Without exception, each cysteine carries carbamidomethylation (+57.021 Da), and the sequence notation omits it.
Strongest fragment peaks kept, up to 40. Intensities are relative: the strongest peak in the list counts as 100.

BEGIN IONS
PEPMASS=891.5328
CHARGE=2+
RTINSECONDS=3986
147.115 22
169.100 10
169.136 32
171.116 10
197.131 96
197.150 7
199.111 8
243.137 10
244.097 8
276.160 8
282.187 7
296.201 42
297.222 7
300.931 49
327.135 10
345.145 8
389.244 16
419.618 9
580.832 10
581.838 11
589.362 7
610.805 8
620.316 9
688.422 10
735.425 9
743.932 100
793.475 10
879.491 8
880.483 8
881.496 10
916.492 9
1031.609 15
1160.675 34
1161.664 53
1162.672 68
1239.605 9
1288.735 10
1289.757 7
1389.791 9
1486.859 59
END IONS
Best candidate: no confident match
Measured neutral mass: 1781.051 Da

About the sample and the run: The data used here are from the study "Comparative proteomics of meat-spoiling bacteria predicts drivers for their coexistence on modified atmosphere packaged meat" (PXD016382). The sample: material: bacterial cells; medium: meat simulation medium; time: exponential growth phase. The proteins had been digested by trypsin. Note that the data were acquired on Q Exactive HF-X with HCD fragmentation.